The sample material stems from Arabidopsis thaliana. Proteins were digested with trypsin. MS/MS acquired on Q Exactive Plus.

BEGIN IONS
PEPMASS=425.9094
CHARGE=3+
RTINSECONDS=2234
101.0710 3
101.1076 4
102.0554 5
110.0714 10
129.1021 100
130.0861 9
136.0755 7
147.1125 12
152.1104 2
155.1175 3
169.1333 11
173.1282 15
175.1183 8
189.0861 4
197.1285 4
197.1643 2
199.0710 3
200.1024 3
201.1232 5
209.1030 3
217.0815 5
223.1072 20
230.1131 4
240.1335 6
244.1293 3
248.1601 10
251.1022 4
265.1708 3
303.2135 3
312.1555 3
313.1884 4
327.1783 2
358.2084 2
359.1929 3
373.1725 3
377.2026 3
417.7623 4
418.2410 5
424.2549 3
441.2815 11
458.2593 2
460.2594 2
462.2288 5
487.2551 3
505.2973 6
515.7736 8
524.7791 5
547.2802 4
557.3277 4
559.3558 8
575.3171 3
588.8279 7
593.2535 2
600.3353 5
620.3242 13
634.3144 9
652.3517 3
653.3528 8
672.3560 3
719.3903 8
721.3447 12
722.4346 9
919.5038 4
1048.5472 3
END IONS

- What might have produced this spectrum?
  VKESLVDKETK
Estimated confidence: 99%

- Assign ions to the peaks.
  101.1076 (imm K), 102.0554 (imm E), 129.1021 (y1-H2O), 130.0861 (y1-NH3), 147.1125 (y1), 248.1601 (y2), 359.1929 (y3-H2O), 373.1725 (DKE internal), 377.2026 (y3), 458.2593 (KESL internal), 460.2594 (y8++), 505.2973 (y4), 515.7736 (y9-H2O++), 524.7791 (y9++), 557.3277 (b5), 588.8279 (y10++), 620.3242 (y5), 719.3903 (y6), 919.5038 (y8), 1048.5472 (y9)
Another precursor seems to contribute: KLQALSSEDRK (3+, m/z 425.57): 303.2135 (y2), 418.2410 (y3), 441.2815 (b4), 547.2802 (y4), 634.3144 (y5), 721.3447 (y6)